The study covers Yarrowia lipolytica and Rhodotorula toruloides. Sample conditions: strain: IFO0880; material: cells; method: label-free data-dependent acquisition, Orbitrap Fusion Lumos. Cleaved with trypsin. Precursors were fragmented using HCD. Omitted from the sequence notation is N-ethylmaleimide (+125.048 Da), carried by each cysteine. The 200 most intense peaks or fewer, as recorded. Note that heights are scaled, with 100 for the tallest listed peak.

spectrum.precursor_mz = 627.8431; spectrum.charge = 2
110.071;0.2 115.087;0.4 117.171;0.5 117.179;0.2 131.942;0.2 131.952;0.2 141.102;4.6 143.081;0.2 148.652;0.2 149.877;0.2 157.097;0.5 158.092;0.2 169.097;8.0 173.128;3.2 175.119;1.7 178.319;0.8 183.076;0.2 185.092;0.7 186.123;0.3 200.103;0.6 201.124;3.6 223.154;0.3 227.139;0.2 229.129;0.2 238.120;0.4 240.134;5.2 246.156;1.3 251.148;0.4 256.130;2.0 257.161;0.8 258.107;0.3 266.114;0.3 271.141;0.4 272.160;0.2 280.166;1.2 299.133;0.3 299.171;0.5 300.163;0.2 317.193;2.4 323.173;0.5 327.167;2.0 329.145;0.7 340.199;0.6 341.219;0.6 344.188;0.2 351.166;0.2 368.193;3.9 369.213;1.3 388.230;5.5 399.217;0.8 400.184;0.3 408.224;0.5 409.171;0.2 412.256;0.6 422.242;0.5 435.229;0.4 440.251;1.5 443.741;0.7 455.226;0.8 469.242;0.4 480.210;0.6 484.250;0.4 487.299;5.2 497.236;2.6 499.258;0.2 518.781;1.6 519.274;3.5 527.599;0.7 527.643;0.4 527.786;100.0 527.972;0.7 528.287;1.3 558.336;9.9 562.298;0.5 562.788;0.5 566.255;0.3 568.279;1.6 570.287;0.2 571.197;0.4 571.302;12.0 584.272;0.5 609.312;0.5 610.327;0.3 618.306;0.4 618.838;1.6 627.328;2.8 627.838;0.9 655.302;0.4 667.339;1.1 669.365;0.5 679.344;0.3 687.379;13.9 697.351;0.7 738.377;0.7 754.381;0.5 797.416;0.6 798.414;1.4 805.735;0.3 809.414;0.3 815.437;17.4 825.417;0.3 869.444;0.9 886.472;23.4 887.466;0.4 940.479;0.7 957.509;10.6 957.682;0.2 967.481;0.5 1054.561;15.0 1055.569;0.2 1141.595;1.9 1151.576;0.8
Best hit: ISPAAQQ(deam)AVAAAR (98%)
Mods: deamidation on Q7; Chemical formula: C53H91N17O18; Precursor mass error: -0.9 ppm; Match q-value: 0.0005; Order taken from the database: none
Assigned peaks: int. AA-CO (115.09); int. PA-CO (141.10); int. AA (143.08); int. SP-CO (157.10); y1-NH3 (158.09); int. PA (169.10); a2 (173.13); y1 (175.12); int. SP (185.09); int. AQ (200.10); b2 (201.12); y2-NH3 (229.13); int. SPA-H2O (238.12); int. PAA (240.13); y2 (246.16); int. SPA (256.13); int. QQ(deam) (258.11); int. AAQ (271.14); b3-H2O (280.17); y3-NH3 (300.16); y3 (317.19); int. SPAA (327.17); int. AQQ(deam) (329.15); a4 (341.22); int. PAAQ (368.19); b4 (369.21); y4 (388.23); int. AAQQ(deam) (400.18); y8^2 (408.22); a5 (412.26); b5-H2O (422.24); y9-NH3^2 (435.23); b5 (440.25); y9^2 (443.74); y5 (487.30); int. PAAQQ(deam) (497.24); y11-NH3^2 (519.27); y11^2 (527.79); y11^2+i (528.29); y6 (558.34); y12-H2O^2 (562.30); y12-NH3^2 (562.79); y12^2 (571.30); p-H2O^2 (618.84); b7-H2O (679.34); y7 (687.38); b7 (697.35); y8-NH3 (798.41); y8 (815.44); y9-NH3 (869.44); y9 (886.47); y10-NH3 (940.48); y10 (957.51); y11 (1054.56); y11+i (1055.57); y12 (1141.60)